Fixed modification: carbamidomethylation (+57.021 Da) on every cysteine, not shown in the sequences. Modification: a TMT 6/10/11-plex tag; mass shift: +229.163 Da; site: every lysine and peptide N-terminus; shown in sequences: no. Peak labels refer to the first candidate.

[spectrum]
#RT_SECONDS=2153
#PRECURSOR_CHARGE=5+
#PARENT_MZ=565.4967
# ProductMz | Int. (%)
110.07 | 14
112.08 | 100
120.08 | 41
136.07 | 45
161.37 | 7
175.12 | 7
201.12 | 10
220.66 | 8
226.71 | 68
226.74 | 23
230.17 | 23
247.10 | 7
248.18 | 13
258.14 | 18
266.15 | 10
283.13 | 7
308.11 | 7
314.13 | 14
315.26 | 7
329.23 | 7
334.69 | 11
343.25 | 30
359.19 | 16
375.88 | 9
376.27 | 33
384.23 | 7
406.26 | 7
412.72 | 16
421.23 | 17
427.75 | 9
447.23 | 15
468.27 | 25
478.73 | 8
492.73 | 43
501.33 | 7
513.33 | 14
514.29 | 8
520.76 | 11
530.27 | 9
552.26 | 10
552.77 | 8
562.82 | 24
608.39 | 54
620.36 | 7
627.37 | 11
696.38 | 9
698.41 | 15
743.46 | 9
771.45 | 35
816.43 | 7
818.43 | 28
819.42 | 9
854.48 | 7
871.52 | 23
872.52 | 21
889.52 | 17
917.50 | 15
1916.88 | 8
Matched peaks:
376.27: y1+
513.33: y2+
627.37: y3+
698.41: y4+
406.26: y5++
514.29: y7++
562.82: y8++
468.27: b2+
696.38: b4+
412.72: b5++
492.73: b6++
314.13: internal-PTD
110.07: Imm-H
120.08: Imm-F
230.17: intact tag
Putative peptide: THPMQCFLNIDLPTDIANHK - 0.99
PTMs: only the fixed ones | Molecular formula: C119[13C]8H201N31[15N]2O35S2 | Calculated monoisotopic mass: 2822.4613 Da | Matched intensity: 28% | Bonds covered: 11 of 19 | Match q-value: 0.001

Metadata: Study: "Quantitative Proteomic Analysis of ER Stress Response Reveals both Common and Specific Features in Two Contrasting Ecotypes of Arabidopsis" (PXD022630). Taxon: Arabidopsis thaliana. The sample: material: whole seedlings. Proteolytic enzyme: trypsin. Acquired on Q Exactive with HCD.